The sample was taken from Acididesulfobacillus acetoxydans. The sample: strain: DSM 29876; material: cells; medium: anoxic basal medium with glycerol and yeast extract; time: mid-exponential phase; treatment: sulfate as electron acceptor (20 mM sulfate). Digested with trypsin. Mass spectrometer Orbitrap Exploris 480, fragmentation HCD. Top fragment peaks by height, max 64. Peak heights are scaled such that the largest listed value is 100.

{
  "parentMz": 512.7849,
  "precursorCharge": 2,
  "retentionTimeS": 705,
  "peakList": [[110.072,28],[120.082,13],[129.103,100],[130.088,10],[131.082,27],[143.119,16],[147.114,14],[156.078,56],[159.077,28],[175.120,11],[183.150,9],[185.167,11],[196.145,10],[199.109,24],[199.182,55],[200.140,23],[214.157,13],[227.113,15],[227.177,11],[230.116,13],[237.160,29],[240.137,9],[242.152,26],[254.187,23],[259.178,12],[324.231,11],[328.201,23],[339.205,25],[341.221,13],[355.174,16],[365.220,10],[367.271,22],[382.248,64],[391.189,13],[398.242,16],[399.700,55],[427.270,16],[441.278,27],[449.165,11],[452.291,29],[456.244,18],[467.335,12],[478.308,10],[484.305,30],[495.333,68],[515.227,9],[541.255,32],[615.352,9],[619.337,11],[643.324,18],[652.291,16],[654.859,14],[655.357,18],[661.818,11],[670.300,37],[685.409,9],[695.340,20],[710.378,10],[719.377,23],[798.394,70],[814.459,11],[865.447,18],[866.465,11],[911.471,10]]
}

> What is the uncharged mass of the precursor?
1023.555 Da, which is the difference m/z − 1.00728 multiplied by 2.

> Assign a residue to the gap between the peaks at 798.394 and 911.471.
The two peaks differ by 113.077; this matches leucine or isoleucine (L/I), residue mass 113.084.

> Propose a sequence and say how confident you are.
IIKEWGAAH (firm, 99%)

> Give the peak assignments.
y1 = 156.078 | y2 = 227.113 | y4 = 355.174 | y5 = 541.255 | y6 = 670.300 | y7 = 798.394 | y7^2 = 399.700 | y8 = 911.471 | y8^2 = 456.244 | b2 = 227.177 | y6-18 = 652.291 | y7-17^2 = 391.189 | a2 = 199.182 | imm H = 110.072

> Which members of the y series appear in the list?
y1, y2, y4, y5, y6, y7 and y8.